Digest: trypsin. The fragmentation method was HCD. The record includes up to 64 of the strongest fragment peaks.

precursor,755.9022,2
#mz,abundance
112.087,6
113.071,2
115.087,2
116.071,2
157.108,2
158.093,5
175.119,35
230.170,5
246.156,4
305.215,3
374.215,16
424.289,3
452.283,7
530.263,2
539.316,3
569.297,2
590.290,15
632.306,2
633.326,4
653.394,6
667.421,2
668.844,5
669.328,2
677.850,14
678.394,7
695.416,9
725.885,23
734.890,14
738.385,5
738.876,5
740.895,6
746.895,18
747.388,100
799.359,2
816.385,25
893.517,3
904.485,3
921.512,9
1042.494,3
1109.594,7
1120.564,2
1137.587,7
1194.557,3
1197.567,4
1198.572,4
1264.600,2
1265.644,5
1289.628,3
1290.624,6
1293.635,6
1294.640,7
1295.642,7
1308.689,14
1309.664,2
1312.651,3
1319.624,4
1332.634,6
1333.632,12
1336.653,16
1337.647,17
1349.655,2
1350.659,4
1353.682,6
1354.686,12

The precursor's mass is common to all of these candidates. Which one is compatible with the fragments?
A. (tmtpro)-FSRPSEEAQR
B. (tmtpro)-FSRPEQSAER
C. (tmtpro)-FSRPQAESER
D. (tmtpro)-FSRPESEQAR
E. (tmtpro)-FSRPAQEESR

Answer: D

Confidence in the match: 0.99
Fragment matches:
- imm. R-NH3, 112.087
- y1-H2O, 157.108
- y1-NH3, 158.093
- y1, 175.119
- y2, 246.156
- whole tag, 305.215
- y3, 374.215
- a1, 424.289
- b1, 452.283
- y9++, 530.263
- b2, 539.316
- b7++, 569.297
- y5, 590.290
- b8++, 633.326
- a3, 667.421
- b9++, 668.844
- b3-NH3, 678.394
- b3, 695.416
- prec-H2O++, 746.895
- prec-NH3++, 747.388
- y7-NH3, 799.359
- y7, 816.385
- a5, 893.517
- b5-NH3, 904.485
- b5, 921.512
- y9-NH3, 1042.494
- a7, 1109.594
- b7-NH3, 1120.564
- b7, 1137.587
- b8, 1265.644